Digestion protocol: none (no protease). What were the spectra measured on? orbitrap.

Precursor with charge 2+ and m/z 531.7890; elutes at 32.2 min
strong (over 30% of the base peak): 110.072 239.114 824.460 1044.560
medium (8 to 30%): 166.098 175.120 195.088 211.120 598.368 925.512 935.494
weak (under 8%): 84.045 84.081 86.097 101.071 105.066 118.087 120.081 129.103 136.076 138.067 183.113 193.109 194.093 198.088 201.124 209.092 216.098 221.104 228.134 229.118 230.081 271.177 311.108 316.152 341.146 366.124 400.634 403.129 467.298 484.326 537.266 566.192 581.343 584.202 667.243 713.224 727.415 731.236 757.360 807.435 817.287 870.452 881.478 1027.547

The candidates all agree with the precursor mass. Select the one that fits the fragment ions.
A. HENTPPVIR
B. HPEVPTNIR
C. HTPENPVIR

C

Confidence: 99%
Labelled peaks: {"imm(E-H2O)": 84.05, "imm(L/I)": 86.10, "imm(H)": 110.07, "y1": 175.12, "a2": 211.12, "b2-H2O": 221.10, "b2": 239.11, "y2-NH3": 271.18, "internal PEN": 341.15, "y4-NH3": 467.30, "y4": 484.33, "internal PENPV": 537.27, "y5-NH3": 581.34, "y5": 598.37, "y6": 727.42, "b7-H2O": 757.36, "y7-NH3": 807.44, "y7": 824.46, "b8-H2O": 870.45, "y8": 925.51}